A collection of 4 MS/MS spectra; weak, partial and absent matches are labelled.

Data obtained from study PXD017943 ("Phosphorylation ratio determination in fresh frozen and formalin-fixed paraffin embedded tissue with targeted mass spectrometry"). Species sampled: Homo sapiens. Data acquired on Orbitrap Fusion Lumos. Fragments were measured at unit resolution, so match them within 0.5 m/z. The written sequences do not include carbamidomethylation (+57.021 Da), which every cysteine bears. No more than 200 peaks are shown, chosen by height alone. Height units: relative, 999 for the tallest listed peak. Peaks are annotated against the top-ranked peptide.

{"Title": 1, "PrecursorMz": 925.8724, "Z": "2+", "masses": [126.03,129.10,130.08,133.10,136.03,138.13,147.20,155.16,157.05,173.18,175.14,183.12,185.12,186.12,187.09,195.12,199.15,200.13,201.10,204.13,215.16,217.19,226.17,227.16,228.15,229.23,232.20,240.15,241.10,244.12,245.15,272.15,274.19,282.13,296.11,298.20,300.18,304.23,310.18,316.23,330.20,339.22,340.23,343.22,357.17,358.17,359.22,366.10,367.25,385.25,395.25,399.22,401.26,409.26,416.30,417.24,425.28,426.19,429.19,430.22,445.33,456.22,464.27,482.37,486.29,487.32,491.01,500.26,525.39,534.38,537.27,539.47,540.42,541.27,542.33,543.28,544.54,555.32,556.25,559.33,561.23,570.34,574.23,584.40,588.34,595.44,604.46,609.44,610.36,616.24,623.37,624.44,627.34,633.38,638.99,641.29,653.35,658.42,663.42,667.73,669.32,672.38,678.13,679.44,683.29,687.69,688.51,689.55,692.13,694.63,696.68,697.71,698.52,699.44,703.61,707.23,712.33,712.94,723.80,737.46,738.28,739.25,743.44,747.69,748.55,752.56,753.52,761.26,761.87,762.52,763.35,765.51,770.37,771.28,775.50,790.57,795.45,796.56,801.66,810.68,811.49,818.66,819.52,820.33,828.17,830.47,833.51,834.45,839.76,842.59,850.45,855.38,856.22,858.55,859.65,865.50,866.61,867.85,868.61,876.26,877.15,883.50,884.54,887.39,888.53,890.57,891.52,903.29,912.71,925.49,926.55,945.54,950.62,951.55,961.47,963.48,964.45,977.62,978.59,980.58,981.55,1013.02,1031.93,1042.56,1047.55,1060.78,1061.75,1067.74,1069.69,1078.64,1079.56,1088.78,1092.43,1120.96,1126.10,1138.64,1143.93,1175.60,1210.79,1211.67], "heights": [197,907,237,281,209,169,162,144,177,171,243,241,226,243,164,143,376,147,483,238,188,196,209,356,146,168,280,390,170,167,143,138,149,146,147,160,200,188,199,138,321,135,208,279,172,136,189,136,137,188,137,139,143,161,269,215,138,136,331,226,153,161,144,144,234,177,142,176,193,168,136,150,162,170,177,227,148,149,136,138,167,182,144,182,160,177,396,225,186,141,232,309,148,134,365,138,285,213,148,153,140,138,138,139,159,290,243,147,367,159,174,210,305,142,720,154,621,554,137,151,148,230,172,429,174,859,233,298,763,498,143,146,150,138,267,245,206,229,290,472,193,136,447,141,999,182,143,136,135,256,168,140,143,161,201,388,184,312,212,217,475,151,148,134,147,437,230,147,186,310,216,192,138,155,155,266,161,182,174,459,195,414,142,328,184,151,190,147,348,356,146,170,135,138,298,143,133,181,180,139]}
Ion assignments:
752.56	b6-H3PO4
877.15	prec-H3PO4 2+
980.58	b8-H3PO4
865.50	b7-H3PO4
1078.64	b8
133.10	y1
232.20	y2
963.48	b7
486.29	b4-H3PO4
753.52	b6-H3PO4 13C
623.37	b5-H3PO4
981.55	b8-H3PO4 13C
304.23	b2
866.61	b7-H3PO4 13C
584.40	b4
850.45	b6
964.45	b7 13C
1079.56	b8 13C
399.22	b3-H2O
Best match: FRIS(+79.97)HELDS(+79.97)ASSEVN (prob. 75%); else FRIS(+79.97)HELDSAS(+79.97)SEVN (prob. 20%)
These differ only in where the modification sits.

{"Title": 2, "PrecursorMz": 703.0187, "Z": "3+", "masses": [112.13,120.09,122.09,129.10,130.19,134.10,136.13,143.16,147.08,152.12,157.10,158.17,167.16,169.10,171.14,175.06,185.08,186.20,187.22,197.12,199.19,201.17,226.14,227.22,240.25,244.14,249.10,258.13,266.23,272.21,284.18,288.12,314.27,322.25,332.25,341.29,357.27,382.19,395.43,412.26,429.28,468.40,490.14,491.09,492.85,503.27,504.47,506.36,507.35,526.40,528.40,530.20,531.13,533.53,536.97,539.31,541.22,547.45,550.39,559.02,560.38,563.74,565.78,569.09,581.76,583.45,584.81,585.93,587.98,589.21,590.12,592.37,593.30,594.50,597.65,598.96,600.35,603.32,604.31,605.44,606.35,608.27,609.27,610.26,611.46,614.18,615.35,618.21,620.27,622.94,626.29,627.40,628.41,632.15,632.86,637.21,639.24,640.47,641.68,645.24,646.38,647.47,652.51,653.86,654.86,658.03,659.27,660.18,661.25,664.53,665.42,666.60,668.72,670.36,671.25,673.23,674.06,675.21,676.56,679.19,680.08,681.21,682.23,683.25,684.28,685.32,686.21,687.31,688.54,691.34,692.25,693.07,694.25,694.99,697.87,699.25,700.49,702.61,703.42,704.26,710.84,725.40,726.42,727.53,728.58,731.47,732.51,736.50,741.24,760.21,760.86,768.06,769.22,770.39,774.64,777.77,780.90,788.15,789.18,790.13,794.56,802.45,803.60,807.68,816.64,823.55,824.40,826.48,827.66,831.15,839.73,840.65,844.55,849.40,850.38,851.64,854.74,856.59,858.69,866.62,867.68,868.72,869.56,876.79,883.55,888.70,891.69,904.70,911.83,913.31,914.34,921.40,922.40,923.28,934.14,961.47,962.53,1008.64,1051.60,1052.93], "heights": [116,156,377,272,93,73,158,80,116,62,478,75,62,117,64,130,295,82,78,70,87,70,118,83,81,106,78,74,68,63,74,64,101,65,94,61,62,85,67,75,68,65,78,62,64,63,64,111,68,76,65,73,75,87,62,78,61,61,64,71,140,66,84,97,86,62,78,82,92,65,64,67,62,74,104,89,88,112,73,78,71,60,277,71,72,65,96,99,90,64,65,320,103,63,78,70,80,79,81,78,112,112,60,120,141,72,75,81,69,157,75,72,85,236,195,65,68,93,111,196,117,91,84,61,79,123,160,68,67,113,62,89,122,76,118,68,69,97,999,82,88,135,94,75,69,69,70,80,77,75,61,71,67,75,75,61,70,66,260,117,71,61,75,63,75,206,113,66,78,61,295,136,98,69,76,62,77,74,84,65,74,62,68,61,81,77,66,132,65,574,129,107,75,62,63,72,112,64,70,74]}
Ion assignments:
157.10	a2 or y1-H2O
627.40	y6-H3PO4
839.73	y16-H3PO4 2+
185.08	b2
789.18	y15-H3PO4 2+
670.36	prec-H3PO4 3+
136.13	imm Y
120.09	imm F
725.40	y6
175.06	y1
921.40	y8
628.41	y6-H3PO4 13C
332.25	b3
490.14	b5
922.40	y8 13C
Best match: AIFTGYYGKGKPVPTQGS(+79.97)R (prob. 85%); else AIFTGYYGKGKPVPT(+79.97)QGSR (prob. 15%)
These differ only in where the modification sits.
Precursor error: +2.1 ppm; Explained intensity: 14%

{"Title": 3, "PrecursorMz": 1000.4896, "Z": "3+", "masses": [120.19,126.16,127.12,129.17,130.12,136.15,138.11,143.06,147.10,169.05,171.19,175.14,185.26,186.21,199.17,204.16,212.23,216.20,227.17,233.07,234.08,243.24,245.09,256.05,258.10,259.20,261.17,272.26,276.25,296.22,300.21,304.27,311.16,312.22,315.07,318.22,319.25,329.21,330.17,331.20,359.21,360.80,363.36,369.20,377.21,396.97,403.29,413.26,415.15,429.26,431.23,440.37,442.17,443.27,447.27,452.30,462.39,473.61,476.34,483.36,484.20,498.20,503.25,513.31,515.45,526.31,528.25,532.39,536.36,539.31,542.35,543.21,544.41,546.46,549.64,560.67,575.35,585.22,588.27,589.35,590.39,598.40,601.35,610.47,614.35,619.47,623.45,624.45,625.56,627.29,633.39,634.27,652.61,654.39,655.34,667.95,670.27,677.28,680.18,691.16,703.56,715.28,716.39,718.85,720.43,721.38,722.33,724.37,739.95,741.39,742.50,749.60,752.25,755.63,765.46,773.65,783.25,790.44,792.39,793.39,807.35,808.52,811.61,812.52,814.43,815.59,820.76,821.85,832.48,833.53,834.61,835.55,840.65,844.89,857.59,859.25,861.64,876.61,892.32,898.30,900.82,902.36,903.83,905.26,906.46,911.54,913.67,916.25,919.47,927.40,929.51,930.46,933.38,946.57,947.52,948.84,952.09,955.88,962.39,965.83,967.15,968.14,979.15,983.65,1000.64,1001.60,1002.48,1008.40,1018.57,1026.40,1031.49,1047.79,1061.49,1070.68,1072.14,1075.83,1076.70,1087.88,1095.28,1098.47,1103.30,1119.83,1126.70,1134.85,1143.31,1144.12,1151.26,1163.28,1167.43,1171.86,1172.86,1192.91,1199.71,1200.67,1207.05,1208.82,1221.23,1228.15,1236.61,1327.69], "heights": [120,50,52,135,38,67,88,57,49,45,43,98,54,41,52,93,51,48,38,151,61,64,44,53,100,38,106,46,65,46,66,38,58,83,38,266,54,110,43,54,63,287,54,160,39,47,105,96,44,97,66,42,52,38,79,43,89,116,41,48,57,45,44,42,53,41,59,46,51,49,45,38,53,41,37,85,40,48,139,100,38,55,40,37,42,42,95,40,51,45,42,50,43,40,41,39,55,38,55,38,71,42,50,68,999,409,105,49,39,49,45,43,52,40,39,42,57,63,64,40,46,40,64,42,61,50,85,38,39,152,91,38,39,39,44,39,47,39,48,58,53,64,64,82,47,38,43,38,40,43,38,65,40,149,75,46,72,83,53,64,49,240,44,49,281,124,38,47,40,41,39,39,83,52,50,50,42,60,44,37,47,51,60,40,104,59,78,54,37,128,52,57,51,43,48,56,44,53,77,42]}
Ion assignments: nothing assigned
Best match: no peptide assigned

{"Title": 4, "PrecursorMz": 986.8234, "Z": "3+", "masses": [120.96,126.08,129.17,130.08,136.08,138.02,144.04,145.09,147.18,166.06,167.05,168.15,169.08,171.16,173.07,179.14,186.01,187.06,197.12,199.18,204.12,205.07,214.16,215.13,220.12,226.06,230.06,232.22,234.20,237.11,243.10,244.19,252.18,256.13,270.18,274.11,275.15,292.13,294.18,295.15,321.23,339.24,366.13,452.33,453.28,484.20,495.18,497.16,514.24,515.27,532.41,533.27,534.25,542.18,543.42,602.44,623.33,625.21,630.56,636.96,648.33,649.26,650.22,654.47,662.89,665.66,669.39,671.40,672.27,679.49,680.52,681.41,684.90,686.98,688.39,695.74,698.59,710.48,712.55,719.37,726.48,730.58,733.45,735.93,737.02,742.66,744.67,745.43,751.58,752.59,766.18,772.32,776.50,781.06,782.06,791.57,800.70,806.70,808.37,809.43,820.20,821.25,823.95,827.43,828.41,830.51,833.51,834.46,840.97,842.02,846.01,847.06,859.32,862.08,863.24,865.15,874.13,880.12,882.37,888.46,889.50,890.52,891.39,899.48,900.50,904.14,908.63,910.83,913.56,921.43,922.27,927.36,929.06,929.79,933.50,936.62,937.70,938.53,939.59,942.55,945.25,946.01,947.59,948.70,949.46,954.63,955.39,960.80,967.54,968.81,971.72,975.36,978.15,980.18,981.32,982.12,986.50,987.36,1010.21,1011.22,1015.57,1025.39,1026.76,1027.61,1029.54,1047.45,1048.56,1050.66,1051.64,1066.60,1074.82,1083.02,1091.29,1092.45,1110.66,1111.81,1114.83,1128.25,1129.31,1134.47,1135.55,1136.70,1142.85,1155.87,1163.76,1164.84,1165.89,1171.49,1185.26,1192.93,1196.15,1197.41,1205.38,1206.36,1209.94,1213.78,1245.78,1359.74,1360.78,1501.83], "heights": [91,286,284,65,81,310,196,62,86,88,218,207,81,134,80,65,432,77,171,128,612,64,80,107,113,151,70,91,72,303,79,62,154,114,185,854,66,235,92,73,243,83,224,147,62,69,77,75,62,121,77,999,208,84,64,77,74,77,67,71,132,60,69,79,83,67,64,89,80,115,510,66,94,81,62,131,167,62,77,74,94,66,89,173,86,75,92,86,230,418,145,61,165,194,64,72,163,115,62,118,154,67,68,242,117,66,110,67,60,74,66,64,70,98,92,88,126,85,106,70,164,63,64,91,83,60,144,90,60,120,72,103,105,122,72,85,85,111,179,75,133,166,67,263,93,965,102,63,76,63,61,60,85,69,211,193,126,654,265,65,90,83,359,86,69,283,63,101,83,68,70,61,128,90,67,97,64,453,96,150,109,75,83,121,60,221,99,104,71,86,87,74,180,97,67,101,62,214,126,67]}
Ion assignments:
533.27	y5
954.63	prec-H3PO4 3+
680.52	y13 2+
1026.76	b19-H2O 2+
129.17	y1-H2O
1047.45	y10
321.23	y3
751.58	b14-H3PO4 2+
1164.84	b22-H3PO4 2+
1359.74	y13
534.25	y5 13C
270.18	b3
1205.38	y22 2+
776.50	y7
889.50	y8
252.18	b3-H2O
1134.47	y11
452.33	b5-H3PO4
171.16	a2
648.33	y6
199.18	b2
1360.78	y13 13C
833.51	b8-H3PO4
1135.55	y11 13C
1213.78	b22 2+
744.67	y14 2+
147.18	y1
623.33	b12-H3PO4 2+
234.20	y2
1029.54	y10-H2O
1501.83	b14-H3PO4
834.46	b8-H3PO4 13C
1048.56	y10 13C
890.52	y8 13C
808.37	y15 2+
649.26	y6 13C
Best match: TPALS(+79.97)PQRPLTTQQPQSGTLKDPDSSK (prob. 95%)
Precursor error: -0.4 ppm; Explained intensity: 27%